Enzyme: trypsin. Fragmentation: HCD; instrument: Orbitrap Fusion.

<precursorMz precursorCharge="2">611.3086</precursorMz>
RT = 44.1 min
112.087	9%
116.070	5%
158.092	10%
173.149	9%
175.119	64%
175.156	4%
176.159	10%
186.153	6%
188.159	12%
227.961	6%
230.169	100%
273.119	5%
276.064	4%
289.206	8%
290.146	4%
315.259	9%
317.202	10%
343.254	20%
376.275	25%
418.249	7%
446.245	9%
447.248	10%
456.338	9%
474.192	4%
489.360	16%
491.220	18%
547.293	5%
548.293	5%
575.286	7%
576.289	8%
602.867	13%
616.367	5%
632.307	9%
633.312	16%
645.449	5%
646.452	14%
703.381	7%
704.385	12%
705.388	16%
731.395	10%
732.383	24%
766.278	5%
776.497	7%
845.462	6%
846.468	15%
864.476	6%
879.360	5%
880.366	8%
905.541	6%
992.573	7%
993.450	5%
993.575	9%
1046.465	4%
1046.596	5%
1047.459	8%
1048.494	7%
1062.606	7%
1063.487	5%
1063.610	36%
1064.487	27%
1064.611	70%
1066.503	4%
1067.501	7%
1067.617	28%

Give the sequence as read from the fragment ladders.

Precursor (2+) at m/z 611.3086: neutral mass 1220.603 Da.

With water plus a proton (19.018) as the starting point, the y ladder from the C-terminus reads:
y1 175.119: +156.101 = R
y2 290.146: +115.027 = D
y4 491.220: +201.074 = a gap, perhaps N + S
y6 766.278: +275.058 = a gap, perhaps C(+57.02) + D
y7 879.360: +113.082 = L/I
Subtracting the last y ion from MH+: 342.25 = L/I with the terminal +229.16

b ladder, starting at 1.007 for a proton, read from the N-terminus:
b1 343.254: +342.247 = L/I with the terminal +229.16
b2 456.338: +113.084 = L/I
b3 616.367: +160.029 = C(+57.02)
b4 731.395: +115.028 = D

From these steps alone: [TMT6plex]-LLC[Carbamidomethyl]D[gap 201.074]DR. L is written for L/I.

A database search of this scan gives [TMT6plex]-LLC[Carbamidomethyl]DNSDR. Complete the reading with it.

The gap of 201.074 is NS, calculated 201.075.
The peptide's calculated mass is 1220.602 Da.

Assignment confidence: secure, 99%
Peaks accounted for:
* 175.119 = y1
* 290.146 = y2
* 491.220 = y4
* 766.278 = y6
* 879.360 = y7
* 343.254 = b1
* 456.338 = b2
* 616.367 = b3
* 731.395 = b4
* 158.092 = y1-NH3
* 273.119 = y2-NH3
* 474.192 = y4-NH3
* 315.259 = a1
* 112.087 = imm(R-NH3)
* 230.169 = whole tag